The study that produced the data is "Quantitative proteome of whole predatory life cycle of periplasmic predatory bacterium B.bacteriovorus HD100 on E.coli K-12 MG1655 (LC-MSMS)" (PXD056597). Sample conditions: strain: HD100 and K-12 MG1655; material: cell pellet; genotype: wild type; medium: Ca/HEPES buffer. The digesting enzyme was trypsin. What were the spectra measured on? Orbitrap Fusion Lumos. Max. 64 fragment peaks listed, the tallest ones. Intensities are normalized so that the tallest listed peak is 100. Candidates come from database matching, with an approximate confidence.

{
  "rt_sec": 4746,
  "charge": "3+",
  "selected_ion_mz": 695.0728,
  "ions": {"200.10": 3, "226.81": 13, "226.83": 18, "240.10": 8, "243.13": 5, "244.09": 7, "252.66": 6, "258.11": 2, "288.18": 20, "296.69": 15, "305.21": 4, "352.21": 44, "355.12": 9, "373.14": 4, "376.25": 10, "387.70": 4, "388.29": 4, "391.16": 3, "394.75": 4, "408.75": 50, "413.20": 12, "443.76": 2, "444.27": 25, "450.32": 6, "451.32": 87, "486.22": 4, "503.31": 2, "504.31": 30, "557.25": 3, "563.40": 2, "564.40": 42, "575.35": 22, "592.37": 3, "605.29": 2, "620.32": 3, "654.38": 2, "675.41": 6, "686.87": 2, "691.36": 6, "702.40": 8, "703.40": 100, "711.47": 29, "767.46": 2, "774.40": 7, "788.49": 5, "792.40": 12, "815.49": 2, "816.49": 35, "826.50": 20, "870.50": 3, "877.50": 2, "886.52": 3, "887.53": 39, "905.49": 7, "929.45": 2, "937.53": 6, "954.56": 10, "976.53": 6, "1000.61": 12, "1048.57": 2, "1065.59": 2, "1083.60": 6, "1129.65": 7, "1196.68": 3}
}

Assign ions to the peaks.
* 451.32 = y1
* 564.40 = y2
* 711.47 = y3
* 826.50 = y4
* 954.56 = y5
* 1083.60 = y6
* 1196.68 = y7
* 376.25 = b1
* 504.31 = b2
* 575.35 = b3
* 703.40 = b4
* 816.49 = b5
* 887.53 = b6
* 1000.61 = b7
* 1129.65 = b8
* 937.53 = y5-NH3
* 1065.59 = y6-H2O
* 870.50 = b6-NH3
* 675.41 = a4
* 788.49 = a5
* 200.10 = internal QA
* 240.10 = internal EQ-H2O
* 243.13 = internal LE
* 244.09 = internal QD
* 258.11 = internal EQ
* 355.12 = internal EQD-H2O
* 373.14 = internal EQD
* 391.16 = internal QDF
* 486.22 = internal LEQD
* 305.21 = tag ion

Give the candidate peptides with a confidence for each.
[TMTpro]-AQAQIALEQDFIK[TMTpro]
Match confidence: 99%

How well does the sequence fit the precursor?
Computed m/z 695.0730, giving -0.2 ppm error.

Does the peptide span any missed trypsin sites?
No.

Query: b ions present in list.
b1, b2, b3, b4, b5, b6, b7 and b8.

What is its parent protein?
Metallopeptidase (Bd3547, Q6MHJ4), residues 219 to 231.